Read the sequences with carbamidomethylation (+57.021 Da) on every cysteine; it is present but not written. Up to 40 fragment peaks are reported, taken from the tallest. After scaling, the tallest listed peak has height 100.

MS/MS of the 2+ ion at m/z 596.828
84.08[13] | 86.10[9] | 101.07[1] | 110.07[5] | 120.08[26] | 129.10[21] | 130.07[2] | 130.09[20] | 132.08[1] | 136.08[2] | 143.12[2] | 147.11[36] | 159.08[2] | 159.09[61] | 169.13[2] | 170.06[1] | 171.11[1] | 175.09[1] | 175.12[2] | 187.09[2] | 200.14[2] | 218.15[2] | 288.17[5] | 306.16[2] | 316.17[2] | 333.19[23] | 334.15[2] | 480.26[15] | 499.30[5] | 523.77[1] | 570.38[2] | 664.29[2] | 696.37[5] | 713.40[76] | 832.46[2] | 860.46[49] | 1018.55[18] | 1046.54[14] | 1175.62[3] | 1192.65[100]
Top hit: RAVATVDFWK
Estimated confidence: 90%
Other contenders: n/a
Chemical formula: C56H85N15O14 | Share of listed intensity explained: 91% | Taxon: Verticillium dahliae | Measured neutral mass: 1191.641 Da
Ions assigned: y1 = 147.11; y2 = 333.19; y3 = 480.26; b5 = 499.30; b7 = 713.40; b8 = 860.46; b9 = 1046.54; b9++ = 523.77; y1-H2O = 129.10; y1-NH3 = 130.09; y2-NH3 = 316.17; b7-NH3 = 696.37; a9 = 1018.55; precursor = 1192.65; internal AV-CO = 143.12; internal AV = 171.11; internal FW-CO = 306.16; internal FW = 334.15; immonium K-NH3 = 84.08; immonium F = 120.08; immonium W = 159.09

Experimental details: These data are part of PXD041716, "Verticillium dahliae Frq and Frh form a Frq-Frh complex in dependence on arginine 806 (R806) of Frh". The sample was sourced from Verticillium dahliae JR2. The protease here was trypsin. The instrument in this experiment was Q Exactive HF. Multiply charged fragments may be listed at their singly charged m/z, since the data were charge-deconvoluted.